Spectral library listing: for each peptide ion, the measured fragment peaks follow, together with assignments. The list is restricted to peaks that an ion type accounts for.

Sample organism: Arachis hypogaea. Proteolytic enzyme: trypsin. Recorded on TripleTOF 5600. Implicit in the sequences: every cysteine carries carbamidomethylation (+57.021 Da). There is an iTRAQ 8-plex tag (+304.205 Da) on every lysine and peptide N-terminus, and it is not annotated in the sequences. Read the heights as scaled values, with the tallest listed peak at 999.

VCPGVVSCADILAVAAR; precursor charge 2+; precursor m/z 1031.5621
2062.12(999) = p
1658.84(12) = y16
1498.82(187) = y15
1245.66(24) = y12
1146.60(40) = y11
916.52(12) = b6
817.45(24) = b5
713.48(70) = y7
600.39(10) = y6
564.31(83) = b2
536.33(16) = a2
404.28(165) = b1
376.29(23) = a1
317.20(15) = y3
305.21(33) = intact tag
175.12(14) = y1
Match probability: 99%

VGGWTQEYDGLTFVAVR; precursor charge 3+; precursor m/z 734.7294
1140.60(417) = y10
1062.54(269) = b7
977.56(817) = y9
933.51(517) = b6
862.51(999) = y8
862.42(349) = y15-H2O++
787.45(282) = b5-H2O
704.41(726) = b4
692.42(995) = y6
676.41(877) = a4
591.35(404) = y5
518.32(833) = b3
461.30(283) = b2
444.29(282) = y4
404.28(889) = b1
345.22(407) = y3
274.19(323) = y2
175.12(743) = y1
159.09(403) = immonium W
136.08(996) = immonium Y
Match probability: 90%

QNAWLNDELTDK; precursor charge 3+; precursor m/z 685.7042
804.42(151) = b4
780.46(137) = y4
776.43(213) = a4
667.39(349) = y3
618.35(487) = b3
590.36(166) = a3
566.34(399) = y2
547.31(709) = b2
451.32(999) = y1
433.27(430) = b1
305.21(497) = intact tag
159.09(438) = immonium W
Match probability: 99%

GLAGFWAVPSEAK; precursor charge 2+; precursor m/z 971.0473
1941.11(999) = p
1395.77(34) = y10
1191.66(27) = y8
1106.63(141) = b8
1007.56(68) = b7
1005.60(22) = y7
979.56(17) = a7
936.52(55) = b6
934.56(17) = y6
835.47(143) = y5
750.44(105) = b5
722.45(29) = a5
651.40(15) = y3
603.39(51) = b4
546.35(67) = b3
522.36(46) = y2
518.36(15) = a3
475.31(64) = b2
451.32(72) = y1
447.33(36) = a2
362.24(61) = b1
305.22(33) = intact tag
Match probability: 90%

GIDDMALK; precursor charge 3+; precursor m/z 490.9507
907.46(62) = b6
836.41(159) = b5
705.37(999) = b4
590.33(129) = b3
564.40(279) = y2
475.32(141) = b2
451.32(981) = y1
362.23(471) = b1
305.21(330) = intact tag
104.05(146) = immonium M
Match probability: 99%